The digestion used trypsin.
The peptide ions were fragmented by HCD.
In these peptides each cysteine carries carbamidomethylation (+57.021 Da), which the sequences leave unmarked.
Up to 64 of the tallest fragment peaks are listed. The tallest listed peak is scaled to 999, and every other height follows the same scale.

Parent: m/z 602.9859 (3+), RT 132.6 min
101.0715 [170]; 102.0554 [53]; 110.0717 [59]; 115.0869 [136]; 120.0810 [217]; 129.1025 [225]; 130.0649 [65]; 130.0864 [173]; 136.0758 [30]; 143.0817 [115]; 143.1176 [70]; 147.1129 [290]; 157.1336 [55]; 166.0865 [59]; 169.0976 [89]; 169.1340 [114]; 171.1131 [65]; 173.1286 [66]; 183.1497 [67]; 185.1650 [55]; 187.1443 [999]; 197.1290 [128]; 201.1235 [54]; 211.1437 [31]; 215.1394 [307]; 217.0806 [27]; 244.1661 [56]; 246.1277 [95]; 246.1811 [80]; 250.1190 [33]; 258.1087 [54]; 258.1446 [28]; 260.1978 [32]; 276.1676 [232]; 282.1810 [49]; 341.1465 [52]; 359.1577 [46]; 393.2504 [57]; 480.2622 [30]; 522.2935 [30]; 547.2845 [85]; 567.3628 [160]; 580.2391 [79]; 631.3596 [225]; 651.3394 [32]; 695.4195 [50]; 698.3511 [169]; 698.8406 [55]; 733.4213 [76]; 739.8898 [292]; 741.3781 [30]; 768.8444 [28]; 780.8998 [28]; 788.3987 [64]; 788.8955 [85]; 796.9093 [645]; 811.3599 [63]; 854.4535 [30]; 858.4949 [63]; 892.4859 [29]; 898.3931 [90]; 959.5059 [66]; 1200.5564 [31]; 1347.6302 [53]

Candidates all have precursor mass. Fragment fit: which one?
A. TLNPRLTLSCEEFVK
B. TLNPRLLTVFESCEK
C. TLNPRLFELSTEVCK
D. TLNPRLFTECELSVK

A = TLNPRLTLSCEEFVK.

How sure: confident, 99%
Explained peaks:
147.11  y1
246.18  y2
393.25  y3
197.13  y3++
522.29  y4
651.34  y5
811.36  y6
898.39  y7
739.89  y12++
796.91  y13++
215.14  b2
695.42  b6
129.10  y1-H2O
130.09  y1-NH3
788.40  y13-NH3++
187.14  a2
173.13  internal LS-CO
201.12  internal LS
102.06  E immonium
120.08  F immonium
788.90  y13-NH3++ iso1